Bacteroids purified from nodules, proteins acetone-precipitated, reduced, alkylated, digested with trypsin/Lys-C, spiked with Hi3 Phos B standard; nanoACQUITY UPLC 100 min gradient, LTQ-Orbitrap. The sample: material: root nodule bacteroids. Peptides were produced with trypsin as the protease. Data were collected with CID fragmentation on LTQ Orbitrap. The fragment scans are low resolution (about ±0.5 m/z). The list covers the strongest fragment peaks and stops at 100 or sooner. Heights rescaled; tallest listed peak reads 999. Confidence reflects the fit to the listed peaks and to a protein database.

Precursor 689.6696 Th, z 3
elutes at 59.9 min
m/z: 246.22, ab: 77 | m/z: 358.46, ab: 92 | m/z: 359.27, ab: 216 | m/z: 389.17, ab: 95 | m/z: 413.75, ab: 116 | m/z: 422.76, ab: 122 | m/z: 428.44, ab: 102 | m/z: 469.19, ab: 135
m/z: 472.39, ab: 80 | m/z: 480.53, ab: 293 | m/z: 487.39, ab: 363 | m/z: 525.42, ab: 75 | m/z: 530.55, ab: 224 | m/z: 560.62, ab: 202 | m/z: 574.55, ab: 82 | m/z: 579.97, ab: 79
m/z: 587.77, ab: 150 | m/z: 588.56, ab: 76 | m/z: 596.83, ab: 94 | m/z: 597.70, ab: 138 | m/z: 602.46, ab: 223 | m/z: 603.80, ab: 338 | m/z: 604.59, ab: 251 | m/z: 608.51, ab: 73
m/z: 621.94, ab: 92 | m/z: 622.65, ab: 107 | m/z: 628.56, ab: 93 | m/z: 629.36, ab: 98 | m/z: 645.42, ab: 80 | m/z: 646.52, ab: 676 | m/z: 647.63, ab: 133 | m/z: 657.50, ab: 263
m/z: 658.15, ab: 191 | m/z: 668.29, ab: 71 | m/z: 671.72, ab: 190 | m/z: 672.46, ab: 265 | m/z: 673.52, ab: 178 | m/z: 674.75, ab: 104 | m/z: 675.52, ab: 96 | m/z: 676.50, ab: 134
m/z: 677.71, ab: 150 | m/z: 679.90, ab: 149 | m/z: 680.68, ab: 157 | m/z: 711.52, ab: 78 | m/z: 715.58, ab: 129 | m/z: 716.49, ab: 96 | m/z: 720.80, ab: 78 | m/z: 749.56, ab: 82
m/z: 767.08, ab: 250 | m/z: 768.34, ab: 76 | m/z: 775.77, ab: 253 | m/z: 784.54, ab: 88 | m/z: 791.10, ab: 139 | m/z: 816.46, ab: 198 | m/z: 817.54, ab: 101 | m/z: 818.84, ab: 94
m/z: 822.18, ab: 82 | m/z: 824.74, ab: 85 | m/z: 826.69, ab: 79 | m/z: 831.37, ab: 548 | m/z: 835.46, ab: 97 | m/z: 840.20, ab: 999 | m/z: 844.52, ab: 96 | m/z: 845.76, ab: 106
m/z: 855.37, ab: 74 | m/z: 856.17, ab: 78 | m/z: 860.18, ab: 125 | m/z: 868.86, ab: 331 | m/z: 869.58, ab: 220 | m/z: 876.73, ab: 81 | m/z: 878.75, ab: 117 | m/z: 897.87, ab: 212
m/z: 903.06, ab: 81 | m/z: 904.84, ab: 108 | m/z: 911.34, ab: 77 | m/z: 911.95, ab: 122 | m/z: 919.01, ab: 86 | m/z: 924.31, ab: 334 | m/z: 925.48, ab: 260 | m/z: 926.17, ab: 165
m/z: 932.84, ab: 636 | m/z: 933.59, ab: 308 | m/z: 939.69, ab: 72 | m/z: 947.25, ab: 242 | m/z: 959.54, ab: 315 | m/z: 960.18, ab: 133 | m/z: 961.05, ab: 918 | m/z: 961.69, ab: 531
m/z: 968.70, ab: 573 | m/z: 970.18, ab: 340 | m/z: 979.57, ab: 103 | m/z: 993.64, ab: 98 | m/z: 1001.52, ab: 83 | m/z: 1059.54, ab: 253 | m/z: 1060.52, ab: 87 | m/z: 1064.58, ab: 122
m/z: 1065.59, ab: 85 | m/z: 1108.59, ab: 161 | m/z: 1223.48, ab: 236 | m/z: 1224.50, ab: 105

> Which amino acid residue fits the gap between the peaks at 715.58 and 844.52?
Gap 128.94: glutamate (E), residue mass 129.04.

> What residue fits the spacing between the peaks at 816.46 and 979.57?
Peak-to-peak difference 163.11; matches tyrosine (Y), residue mass 163.06.

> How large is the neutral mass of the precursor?
2065.987 Da, which is the difference m/z − 1.00728 multiplied by 3.

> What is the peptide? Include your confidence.
MAADERAAYEDELDRLAK (0.99)

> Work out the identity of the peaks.
* 246.22 = a3+
* 389.17 = b4+
* 487.39 = y4+
* 602.46 = y5+
* 715.58 = y6+
* 791.10 = b14++
* 816.46 = b8+
* 817.54 = b8+ isotope
* 826.69 = y7-H2O+
* 840.20 = y14++
* 844.52 = y7+
* 868.86 = b15++
* 932.84 = y16++
* 959.54 = y8+
* 961.05 = b17++
* 968.70 = y17++
* 979.57 = b9+
* 1108.59 = b10+
* 1223.48 = b11+
* 1224.50 = b11+ isotope